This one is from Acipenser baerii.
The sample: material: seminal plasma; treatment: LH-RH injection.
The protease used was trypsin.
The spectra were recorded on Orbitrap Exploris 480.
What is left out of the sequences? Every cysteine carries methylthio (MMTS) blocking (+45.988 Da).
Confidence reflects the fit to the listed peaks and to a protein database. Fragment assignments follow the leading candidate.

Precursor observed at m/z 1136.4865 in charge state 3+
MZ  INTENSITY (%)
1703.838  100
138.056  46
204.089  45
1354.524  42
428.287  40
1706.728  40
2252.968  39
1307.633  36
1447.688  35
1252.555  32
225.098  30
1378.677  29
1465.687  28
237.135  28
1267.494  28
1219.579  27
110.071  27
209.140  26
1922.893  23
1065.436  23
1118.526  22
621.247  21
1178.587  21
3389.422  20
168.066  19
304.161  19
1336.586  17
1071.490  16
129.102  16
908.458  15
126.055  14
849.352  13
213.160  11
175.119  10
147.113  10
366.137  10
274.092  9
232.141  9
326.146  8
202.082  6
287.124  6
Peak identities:
mz,ion
110.071,immonium H
175.119,y1
209.140,a2
237.135,b2
304.161,y2
621.247,y5
849.352,y7
908.458,b8
1065.436,y9
1178.587,b11
1267.494,y11
1307.633,b12
1354.524,y12
1378.677,b13
1447.688,b14-18
1465.687,b14
1922.893,b18
Best match: HVATDRIDQAAEASVDENMSSDSEDISDDER - high, 90%
Molecular formula: C133H211N41O62S
Calculated mass: 3406.4339 Da
Matched intensity: 42%
Bond coverage: 14 of 30
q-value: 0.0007
Precursor neutral mass: 3406.438 Da
Specificity: one end was not made by the enzyme
Order taken from the database: H1-V2, A3-D8, Q9-A11, V15-N18, S21-D22, S23-E24, D25-I26, S27-D29